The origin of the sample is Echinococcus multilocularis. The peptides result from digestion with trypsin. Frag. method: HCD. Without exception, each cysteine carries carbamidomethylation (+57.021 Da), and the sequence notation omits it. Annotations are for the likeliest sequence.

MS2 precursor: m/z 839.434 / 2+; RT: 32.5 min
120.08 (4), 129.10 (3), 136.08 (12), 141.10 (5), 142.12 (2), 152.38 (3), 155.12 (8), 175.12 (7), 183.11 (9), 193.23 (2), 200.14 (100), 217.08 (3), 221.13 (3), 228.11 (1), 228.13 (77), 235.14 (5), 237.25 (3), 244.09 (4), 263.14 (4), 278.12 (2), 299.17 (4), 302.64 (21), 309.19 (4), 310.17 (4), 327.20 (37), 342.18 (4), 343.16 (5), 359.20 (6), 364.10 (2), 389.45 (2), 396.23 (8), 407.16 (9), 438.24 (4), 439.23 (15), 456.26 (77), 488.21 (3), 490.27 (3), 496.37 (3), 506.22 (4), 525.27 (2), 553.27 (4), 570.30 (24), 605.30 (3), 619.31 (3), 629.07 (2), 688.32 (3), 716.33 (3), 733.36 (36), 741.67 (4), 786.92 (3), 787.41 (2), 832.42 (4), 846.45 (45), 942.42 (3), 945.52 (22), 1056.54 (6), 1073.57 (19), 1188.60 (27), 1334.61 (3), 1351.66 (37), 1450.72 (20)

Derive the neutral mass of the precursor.
The neutral mass is 1676.853 Da, from (m/z − 1.00728) × 2.

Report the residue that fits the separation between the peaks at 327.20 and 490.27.
Gap: 163.07 | Match: tyrosine (Y) | Residue mass: 163.06

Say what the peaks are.
mz,ion
175.12,y1 +R
359.20,y3 +PS
456.26,y4 +P
570.30,y5 +N
846.45,y7 +LY
1073.57,y9 +QV
1188.60,y10 +D
1351.66,y11 +Y
1450.72,y12 +V
228.13,b2 +NI
327.20,b3 +V
490.27,b4 +Y
605.30,b5 +D
733.36,b6 +Q
832.42,b7 +V
945.52,b8 +L
342.18,y3-NH3
438.24,y4-H2O
439.23,y4-NH3
553.27,y5-NH3
1056.54,y9-NH3
309.19,b3-H2O
310.17,b3-NH3
716.33,b6-NH3
200.14,a2
235.14,int. VY-CO
244.09,int. DQ
263.14,int. VY
278.12,int. YN
343.16,int. DQV
407.16,int. YDQ
136.08,Imm-Y

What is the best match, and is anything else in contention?
* NIVYDQVLYNPPSR (99%)

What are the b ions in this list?
b2, b3, b4, b5, b6, b7 and b8.